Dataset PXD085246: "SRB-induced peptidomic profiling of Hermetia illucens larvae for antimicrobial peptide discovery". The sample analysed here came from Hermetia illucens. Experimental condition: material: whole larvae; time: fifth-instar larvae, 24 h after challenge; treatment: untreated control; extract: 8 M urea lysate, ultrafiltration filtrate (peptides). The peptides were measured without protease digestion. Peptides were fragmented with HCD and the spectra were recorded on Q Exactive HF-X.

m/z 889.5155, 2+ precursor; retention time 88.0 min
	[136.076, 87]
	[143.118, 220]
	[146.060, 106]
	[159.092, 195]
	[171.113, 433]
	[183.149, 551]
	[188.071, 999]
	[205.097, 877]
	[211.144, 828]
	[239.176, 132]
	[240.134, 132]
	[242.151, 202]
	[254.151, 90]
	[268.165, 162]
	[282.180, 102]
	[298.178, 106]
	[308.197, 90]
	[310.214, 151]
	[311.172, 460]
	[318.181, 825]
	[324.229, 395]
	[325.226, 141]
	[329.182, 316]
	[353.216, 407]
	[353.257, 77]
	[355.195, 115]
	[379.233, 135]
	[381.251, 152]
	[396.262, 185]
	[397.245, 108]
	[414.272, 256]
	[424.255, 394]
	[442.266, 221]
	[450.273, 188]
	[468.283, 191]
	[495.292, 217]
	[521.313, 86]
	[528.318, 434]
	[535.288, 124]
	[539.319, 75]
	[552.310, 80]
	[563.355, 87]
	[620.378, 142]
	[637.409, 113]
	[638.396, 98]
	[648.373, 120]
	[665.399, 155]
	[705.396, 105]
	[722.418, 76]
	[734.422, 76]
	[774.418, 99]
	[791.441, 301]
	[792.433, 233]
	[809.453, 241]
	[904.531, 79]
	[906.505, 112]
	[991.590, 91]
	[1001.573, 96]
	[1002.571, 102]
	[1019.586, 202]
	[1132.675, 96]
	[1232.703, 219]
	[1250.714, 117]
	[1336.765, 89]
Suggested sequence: GLASLPLGLNGLGSPLLW (0.90)
Elemental formula: C84H136N20O22
Calculated mass: 1777.0138 Da
Precursor mass error: +1.5 ppm
Matched intensity: 47%
Bonds covered: 8 of 17
Source protein: Uncharacterized protein (HERILL_LOCUS4005, A0A7R8UHS3)
Protein's organism: Hermetia illucens
Precursor neutral mass: 1777.016 Da
Order taken from the database: G1-L2, L7-S14, P15-L16
Fragment matches: 143.118 (a(2)), 159.092 (imm(W)), 171.113 (b(2)), 205.097 (y(1)), 242.151 (b(3)), 268.165 (int(PLG)), 298.178 (int(SLP)), 311.172 (b(4)-H2O), 318.181 (y(2)), 324.229 (int(LPL)), 329.182 (b(4)), 355.195 (int(LGSP)), 381.251 (int(LPLG)), 414.272 (a(5)), 424.255 (b(5)-H2O), 442.266 (b(5)), 495.292 (int(PLGLN)), 521.313 (b(6)-H2O), 528.318 (y(4)), 539.319 (b(6)), 1232.703 (b(14)-H2O), 1250.714 (b(14)), 1336.765 (y(13))